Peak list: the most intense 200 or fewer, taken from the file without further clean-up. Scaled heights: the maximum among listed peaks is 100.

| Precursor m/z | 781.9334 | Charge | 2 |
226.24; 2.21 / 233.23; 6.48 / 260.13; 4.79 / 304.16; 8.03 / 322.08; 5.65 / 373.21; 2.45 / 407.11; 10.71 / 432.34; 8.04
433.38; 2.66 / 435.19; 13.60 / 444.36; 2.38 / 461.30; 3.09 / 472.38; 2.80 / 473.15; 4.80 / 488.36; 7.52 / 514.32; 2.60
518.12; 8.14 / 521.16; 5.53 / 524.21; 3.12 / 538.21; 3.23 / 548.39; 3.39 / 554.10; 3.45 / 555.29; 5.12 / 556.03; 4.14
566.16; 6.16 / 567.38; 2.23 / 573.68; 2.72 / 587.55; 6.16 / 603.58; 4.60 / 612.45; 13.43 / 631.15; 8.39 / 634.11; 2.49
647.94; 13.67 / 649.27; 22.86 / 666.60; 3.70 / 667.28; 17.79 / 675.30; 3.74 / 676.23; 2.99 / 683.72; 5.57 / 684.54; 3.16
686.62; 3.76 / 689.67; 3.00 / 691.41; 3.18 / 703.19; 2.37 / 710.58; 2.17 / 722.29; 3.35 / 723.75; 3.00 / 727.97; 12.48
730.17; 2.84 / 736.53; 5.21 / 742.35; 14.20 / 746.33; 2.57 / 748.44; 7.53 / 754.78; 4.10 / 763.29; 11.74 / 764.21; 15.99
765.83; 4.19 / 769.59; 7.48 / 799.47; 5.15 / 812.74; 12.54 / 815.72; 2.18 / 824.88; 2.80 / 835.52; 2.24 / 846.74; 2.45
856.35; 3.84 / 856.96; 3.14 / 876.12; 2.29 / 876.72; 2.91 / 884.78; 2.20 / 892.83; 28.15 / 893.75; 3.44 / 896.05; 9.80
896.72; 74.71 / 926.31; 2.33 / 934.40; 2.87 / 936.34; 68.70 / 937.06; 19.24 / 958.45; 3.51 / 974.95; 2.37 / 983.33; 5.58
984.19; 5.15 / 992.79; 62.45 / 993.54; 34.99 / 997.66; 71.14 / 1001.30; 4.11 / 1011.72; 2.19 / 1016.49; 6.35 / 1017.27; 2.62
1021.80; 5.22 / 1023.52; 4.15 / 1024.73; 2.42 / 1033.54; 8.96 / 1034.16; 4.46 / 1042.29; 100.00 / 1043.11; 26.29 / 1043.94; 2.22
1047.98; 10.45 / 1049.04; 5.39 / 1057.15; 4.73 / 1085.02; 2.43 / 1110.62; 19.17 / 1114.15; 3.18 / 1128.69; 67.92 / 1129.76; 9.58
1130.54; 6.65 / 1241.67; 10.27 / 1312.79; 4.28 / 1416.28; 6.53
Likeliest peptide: YSAIMTPIVVALER
Assignment confidence: 99%
Theoretical neutral mass: 1561.8538 Da
Intensity explained: 37%
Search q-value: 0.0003
Neutral mass: 1561.852 Da
Explained peaks: 304.16 = y2 | 488.36 = y4 | 799.47 = y7 | 896.72 = y8 | 997.66 = y9 | 1128.69 = y10 | 1241.67 = y11 | 1312.79 = y12 | 322.08 = b3 | 435.19 = b4 | 566.16 = b5 | 667.28 = b6 | 764.21 = b7 | 1110.62 = y10-H2O | 612.45 = y11-H2O²⁺ | 647.94 = y12-H2O²⁺ | 649.27 = b6-H2O | 746.33 = b7-H2O | 958.45 = b9-H2O | 407.11 = a4 | 538.21 = a5 | 1129.76 = y10+i

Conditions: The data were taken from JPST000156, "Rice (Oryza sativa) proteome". The sample was taken from Oryza sativa. Shotgun proteogenomics of undifferentiated cultured rice cells to build a proteome database that maps peptides to the rice genome and finds novel gene features. Tryptic digests were analysed unfractionated or after strong cation exchange or isoelectric focusing fractionation. Sample details: material: undifferentiated cultured cells; extract: tryptic digest. Peptides were generated by digestion with trypsin. Spectrometer: LTQ Orbitrap. Low-resolution MS/MS; allow 0.5 m/z on fragment masses.